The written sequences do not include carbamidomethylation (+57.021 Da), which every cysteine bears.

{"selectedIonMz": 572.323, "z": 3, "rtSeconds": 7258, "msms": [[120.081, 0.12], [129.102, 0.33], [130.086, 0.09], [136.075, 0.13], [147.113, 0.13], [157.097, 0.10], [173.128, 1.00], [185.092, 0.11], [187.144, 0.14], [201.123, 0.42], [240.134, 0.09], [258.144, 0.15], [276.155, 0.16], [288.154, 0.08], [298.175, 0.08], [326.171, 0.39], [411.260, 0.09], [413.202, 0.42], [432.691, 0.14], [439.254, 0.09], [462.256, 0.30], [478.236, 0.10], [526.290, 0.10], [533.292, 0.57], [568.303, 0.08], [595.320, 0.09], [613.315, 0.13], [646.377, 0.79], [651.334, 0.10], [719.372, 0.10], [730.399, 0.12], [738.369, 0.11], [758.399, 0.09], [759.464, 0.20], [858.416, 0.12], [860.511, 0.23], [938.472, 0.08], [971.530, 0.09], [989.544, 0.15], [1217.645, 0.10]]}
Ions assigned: 173.128 a2 | 646.377 y6 | 533.292 y5 | 201.123 b2 | 413.202 SPLD internal | 326.171 PLD internal | 129.102 y1-H2O | 462.256 y4 | 860.511 y8 | 759.464 y7 | 276.155 y2 | 989.544 y9 | 258.144 y2-H2O | 613.315 b6 | 147.113 y1 | 185.092 SP internal | 157.097 SP-CO internal | 1217.645 y11 | 439.254 PLDI internal | 971.530 y9-H2O | 130.086 y1-NH3 | 938.472 b9-H2O | 298.175 SPL internal | 288.154 b3
Ranking: {"TVSPLDIETIIASVEK": "99%"}
Elemental formula: C76H131N17O27 | Cleavages seen: 12 of 15

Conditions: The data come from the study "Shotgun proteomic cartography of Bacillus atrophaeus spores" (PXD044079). Species of origin: Bacillus atrophaeus ATCC 9372. Recorded for this sample: strain: ATCC 9372; material: spores; extract: SDS-PAGE single band, trypsin digest. Protein cleavage by trypsin. Acquired on Q Exactive HF.